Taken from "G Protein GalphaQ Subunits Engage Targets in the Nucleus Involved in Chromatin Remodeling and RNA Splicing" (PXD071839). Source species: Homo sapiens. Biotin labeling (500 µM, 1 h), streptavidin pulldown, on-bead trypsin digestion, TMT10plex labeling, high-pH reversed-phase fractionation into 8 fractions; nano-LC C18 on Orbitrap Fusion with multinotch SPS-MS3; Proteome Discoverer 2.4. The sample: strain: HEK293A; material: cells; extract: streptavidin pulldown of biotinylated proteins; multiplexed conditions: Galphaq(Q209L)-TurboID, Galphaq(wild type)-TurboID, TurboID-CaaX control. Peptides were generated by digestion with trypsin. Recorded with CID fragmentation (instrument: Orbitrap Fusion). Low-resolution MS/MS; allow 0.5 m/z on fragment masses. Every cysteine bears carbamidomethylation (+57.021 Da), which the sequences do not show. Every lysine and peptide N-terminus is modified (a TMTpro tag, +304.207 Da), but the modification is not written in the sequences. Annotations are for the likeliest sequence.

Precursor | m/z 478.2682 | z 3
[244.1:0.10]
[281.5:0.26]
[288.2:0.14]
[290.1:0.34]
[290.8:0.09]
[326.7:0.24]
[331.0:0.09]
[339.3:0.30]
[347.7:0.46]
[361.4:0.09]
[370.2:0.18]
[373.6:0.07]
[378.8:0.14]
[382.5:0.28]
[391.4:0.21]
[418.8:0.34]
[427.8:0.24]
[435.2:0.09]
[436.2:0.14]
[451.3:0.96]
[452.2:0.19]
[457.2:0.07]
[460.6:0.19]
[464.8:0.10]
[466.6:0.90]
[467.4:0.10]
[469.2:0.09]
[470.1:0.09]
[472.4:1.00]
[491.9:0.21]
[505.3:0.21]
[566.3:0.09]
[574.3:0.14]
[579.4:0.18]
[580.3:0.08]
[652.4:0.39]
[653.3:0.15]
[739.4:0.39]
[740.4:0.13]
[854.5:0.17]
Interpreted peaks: 451.3 [y1 +K], 579.4 [y2 +Q], 290.1 [y2++], 347.7 [y3++ +D], 391.4 [y4++ +S], 464.8 [y5++ +F], 505.3 [b2 +AE], 652.4 [b3 +F], 739.4 [b4 +S], 370.2 [b4++], 854.5 [b5 +D], 427.8 [b5++], 491.9 [b6++ +Q], 361.4 [b4-H2O++], 418.8 [b5-H2O++], 472.4 [p-H2O+++], 452.2 [y1 13C], 580.3 [y2 13C], 653.3 [b3 13C], 740.4 [b4 13C]
Peptide: AEFSDQK (confidence 99%)
Molecular formula: C51[13C]14H103N11[15N]4O20
Theoretical neutral mass: 1431.7855 Da
Precursor mass error: -1.9 ppm
Backbone bonds with an ion: 5 of 6
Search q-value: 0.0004
From protein: Centromere protein F (CENPF, P49454)
Taxon: Homo sapiens
Stretches of unproven order: A1-E2